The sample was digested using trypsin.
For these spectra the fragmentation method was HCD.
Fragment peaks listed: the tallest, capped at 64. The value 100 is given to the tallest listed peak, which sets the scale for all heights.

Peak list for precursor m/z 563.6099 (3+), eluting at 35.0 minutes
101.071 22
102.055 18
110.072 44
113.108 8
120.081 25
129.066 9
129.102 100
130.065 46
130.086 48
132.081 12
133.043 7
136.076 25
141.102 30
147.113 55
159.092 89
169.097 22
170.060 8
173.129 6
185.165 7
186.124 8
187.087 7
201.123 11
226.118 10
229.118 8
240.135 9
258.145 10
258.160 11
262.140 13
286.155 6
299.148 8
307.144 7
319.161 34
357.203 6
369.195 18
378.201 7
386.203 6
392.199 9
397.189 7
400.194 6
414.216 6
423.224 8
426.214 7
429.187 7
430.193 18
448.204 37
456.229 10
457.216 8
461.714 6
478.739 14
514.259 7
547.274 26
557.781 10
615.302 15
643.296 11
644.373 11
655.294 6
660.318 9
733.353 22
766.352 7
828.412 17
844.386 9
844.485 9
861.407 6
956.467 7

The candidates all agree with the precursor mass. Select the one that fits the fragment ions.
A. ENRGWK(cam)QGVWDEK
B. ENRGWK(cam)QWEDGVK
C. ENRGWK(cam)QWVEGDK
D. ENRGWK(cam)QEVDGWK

(C)
b and y ions matched: 9 for A, 10 for B, 13 for C and 9 for D.

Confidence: 90%
Peak assignments:
y1-H2O	129.102
W immonium	159.092
y1	147.113
y1-NH3	130.086
y4	448.204
y3	319.161
y5	547.274
y6	733.353
Q immonium	101.071
y4-H2O	430.193
a1	102.055
b6	828.412
a5	615.302
b7++	478.739
y2	262.140
b5	643.296
WV-CO internal	258.160
VE-CO internal	201.123
y7-NH3	844.386
VE internal	229.118
b4	457.216
b7	956.467
QWV internal	414.216
WV internal	286.155
y7	861.407
b3	400.194